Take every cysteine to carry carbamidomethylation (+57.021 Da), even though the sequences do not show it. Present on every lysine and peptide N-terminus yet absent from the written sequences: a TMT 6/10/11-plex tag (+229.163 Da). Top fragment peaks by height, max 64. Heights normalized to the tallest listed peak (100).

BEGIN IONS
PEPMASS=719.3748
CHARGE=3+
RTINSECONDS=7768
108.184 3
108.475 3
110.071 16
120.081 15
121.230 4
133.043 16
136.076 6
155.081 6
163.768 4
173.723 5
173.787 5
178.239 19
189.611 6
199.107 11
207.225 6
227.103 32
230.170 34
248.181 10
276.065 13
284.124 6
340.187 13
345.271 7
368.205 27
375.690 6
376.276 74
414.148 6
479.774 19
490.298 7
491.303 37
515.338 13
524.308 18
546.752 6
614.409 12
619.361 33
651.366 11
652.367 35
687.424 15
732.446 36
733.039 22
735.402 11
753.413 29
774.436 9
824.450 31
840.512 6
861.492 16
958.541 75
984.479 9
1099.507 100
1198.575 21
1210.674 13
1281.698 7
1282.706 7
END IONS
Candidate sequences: {"FFQTACDVPELQDK": "99%"}
Modified residues: only the fixed ones; Theoretical neutral mass: 2155.1025 Da; Precursor error: +0.0 ppm; Cleavages seen: 12 of 13; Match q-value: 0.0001; Protein's organism: Felis catus; Residues the ladder does not order: F1-F2
Labelled peaks: y1 = 376.276 | y2 = 491.303 | y3 = 619.361 | y4 = 732.446 | y5 = 861.492 | y6 = 958.541 | y6²⁺ = 479.774 | b2 = 524.308 | b3 = 652.367 | b4 = 753.413 | b5 = 824.450 | b6 = 984.479 | b7 = 1099.507 | b8 = 1198.575 | b4-H2O = 735.402 | int(PE-CO) = 199.107 | int(PE) = 227.103 | int(CD) = 276.065 | int(PEL) = 340.187 | F immonium = 120.081 | C(cam) immonium = 133.043 | whole tag = 230.170

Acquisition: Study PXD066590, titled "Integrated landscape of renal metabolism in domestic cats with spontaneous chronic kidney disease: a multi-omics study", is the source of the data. Derived from Felis catus. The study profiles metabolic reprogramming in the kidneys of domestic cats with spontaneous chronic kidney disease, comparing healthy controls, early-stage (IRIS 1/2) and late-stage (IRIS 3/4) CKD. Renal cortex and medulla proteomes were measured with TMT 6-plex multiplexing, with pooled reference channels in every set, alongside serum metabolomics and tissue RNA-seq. Experimental condition: material: kidney medulla. enzyme=trypsin. Data acquired on Orbitrap Fusion Lumos.